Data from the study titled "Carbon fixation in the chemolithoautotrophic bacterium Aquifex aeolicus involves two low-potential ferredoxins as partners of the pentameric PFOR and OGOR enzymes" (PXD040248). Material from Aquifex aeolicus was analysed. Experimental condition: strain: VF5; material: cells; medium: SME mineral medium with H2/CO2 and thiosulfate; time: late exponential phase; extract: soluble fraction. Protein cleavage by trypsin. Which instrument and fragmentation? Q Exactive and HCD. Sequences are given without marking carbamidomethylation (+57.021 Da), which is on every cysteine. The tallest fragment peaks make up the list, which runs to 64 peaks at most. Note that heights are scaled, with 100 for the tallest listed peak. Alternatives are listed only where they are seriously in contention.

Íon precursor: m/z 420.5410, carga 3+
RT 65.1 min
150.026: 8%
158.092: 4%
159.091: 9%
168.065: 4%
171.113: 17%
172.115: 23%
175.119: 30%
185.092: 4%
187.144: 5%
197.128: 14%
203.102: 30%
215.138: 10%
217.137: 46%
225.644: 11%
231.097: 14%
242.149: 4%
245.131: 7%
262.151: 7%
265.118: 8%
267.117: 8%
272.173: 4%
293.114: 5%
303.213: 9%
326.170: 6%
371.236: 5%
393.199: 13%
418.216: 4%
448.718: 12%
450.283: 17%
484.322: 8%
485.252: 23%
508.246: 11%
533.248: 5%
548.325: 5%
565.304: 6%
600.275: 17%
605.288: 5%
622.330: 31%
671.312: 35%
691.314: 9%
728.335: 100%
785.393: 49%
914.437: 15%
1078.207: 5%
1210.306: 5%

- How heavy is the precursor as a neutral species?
  1258.601 Da. Working: subtract the proton mass 1.00728 from the m/z, then multiply by 3.

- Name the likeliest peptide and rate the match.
  MLTEYGDFKR
Confidence in the match: firm, 99%

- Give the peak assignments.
  158.092 y(1)-NH3 | 175.119 y(1) | 217.137 a(2) | 225.644 y(3) 2+ | 245.131 b(2) | 303.213 y(2) | 393.199 y(6) 2+ | 448.718 y(7)-H2O 2+ | 450.283 y(3) | 508.246 y(8) 2+ | 565.304 y(4) | 622.330 y(5) | 785.393 y(6) | 914.437 y(7)
Further peaks fit a co-eluting peptide: LGADFYR, 2+, precursor 421.21. Ions: 171.113 b(2) | 242.149 b(3) | 485.252 y(3) | 600.275 y(4) | 671.312 y(5) | 728.335 y(6)